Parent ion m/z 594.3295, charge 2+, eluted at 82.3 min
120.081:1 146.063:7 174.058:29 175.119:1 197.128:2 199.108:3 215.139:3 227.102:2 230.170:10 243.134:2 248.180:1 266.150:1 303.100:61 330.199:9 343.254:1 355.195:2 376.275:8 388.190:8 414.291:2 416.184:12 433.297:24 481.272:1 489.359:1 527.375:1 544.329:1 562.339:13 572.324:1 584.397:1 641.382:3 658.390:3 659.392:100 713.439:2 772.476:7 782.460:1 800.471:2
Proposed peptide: [Acetyl]-MEIIPEGK[TMT6plex] (confident, 99%)
Modifications: acetylation on the N-terminus and a TMT 6/10/11-plex tag on K8; Monoisotopic mass: 1186.6471 Da; Intensity explained: 92%; Bond coverage: 7 of 7; Protein's organism: Drosophila melanogaster; Measured neutral mass: 1186.644 Da; Order not fixed by the main ion series: none
Annotation:
146.063  a1
174.058  b1
199.108  int(PE-CO)
215.139  int(EI-CO)
227.102  int(PE)
230.170  intact tag
243.134  int(EI)
303.100  b2
330.199  y4 2+
376.275  y1
388.190  a3
416.184  b3
433.297  y2
544.329  y3-H2O
562.339  y3
641.382  y4-H2O
659.392  y4
772.476  y5

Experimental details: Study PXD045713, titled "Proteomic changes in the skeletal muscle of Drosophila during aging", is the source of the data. Material from Drosophila melanogaster was analysed. The protease used was trypsin. These are HCD spectra acquired on Orbitrap Fusion.